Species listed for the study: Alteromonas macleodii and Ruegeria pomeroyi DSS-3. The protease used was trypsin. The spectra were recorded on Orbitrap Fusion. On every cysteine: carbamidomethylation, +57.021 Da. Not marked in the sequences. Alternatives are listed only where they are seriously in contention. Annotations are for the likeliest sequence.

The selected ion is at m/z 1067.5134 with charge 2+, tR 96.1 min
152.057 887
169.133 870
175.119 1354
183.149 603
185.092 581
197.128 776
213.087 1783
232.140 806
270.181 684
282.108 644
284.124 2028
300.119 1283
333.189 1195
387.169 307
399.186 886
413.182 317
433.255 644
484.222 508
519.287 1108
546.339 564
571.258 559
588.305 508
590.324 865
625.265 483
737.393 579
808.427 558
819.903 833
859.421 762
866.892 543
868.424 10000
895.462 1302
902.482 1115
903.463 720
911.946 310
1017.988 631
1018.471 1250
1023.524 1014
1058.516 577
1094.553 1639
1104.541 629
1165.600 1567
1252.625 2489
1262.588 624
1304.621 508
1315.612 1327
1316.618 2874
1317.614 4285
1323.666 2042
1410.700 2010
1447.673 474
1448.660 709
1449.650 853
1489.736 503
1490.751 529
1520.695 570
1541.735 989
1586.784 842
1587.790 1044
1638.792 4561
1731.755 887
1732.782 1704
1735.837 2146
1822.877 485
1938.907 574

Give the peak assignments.
169.133 (a2); 175.119 (y1); 185.092 (internal-SP); 197.128 (b2); 213.087 (internal-PD); 282.108 (internal-PDS-H2O); 300.119 (internal-PDS); 333.189 (y3); 387.169 (internal-PMSA); 399.186 (b4); 413.182 (internal-SPPM); 484.222 (internal-PPMSA); 519.287 (y5); 571.258 (internal-PPMSAS); 590.324 (y6); 625.265 (internal-PDSPPM); 737.393 (y7); 808.427 (y8); 819.903 (y17++); 859.421 (y18-H2O++); 868.424 (y18++); 895.462 (y9); 911.946 (y19++); 1017.988 (y21++); 1023.524 (y10); 1058.516 (p-H2O++); 1094.553 (y11); 1165.600 (y12); 1252.625 (y13); 1323.666 (y14); 1410.700 (y15); 1541.735 (y16); 1638.792 (y17); 1735.837 (y18); 1822.877 (y19)

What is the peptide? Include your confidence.
VPDSPPMSASAAQSAFASVSAR - 0.99

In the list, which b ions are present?
b2 and b4.

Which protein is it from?
Peptidase, M48 family (SPO0939, Q5LUW3, Ruegeria pomeroyi), residues 31 to 52.